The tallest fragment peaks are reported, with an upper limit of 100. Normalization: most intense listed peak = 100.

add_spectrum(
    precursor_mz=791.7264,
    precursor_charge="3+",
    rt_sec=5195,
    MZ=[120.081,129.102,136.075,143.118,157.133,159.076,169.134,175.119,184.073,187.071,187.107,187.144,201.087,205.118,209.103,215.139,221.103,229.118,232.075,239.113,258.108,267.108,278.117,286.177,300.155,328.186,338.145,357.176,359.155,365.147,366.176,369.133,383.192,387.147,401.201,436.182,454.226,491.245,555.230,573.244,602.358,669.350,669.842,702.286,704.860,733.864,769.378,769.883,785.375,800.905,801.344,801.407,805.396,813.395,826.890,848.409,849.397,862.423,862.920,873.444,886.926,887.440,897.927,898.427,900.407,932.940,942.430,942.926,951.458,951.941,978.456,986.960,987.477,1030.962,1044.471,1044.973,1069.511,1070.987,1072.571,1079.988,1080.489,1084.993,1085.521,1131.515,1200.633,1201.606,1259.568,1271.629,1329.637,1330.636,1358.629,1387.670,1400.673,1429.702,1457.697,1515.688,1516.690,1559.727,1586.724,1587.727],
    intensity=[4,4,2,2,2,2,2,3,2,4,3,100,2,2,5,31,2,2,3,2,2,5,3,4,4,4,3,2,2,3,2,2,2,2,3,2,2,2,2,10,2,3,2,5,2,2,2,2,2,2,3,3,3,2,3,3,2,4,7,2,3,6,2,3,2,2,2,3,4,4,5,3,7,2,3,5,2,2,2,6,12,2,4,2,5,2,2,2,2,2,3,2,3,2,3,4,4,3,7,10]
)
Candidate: TLADAEGDVFRGLQVVEHAC[Carbamidomethyl]SV
Estimated confidence: 99%
Could also be: none close
Modifications: carbamidomethylation on C20 | Calculated mass: 2372.1431 Da | Precursor error: +6.0 ppm | Matched intensity: 56% | Bond coverage: 13 of 21 | Taxon: Homo sapiens
Ion assignments: 187.144 = a2, 215.139 = b2, 573.244 = y5, 702.286 = y6, 209.103 = int(HA), 978.456 = y18-NH3^2, 267.108 = int(EH), 120.081 = immonium F, 187.071 = int(AD), 951.458 = y17^2, 328.186 = int(VVE), 286.177 = b3, 300.155 = int(LAD), 187.107 = y2-H2O, 401.201 = b4, 801.407 = y14^2 M+1, 338.145 = int(EHA), 801.344 = y7, 886.926 = y16^2, 278.117 = y5-H2O^2, 232.075 = int(AC[Carbamidomethyl]), 365.147 = y3, 258.108 = int(ADA), 555.230 = y5-H2O, 201.087 = int(AE), 1070.987 = y20-H2O^2, 454.226 = b5-H2O, 366.176 = int(VEH), 800.905 = y14^2, 387.147 = int(ADAE), 383.192 = b4-H2O, 229.118 = int(VE), 159.076 = int(AD-CO), 900.407 = y8, 205.118 = y2, 436.182 = y4, 369.133 = int(HAC[Carbamidomethyl]), 239.113 = int(EH-CO)

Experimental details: Organism: Homo sapiens. Conditions of this sample: clinical group: histologically normal; time: fetal; material: liver; extract: basic reversed-phase peptide fractionation; method: basic reversed-phase fractionation, LTQ Orbitrap Elite; fraction: 16. Peptides were fragmented with HCD.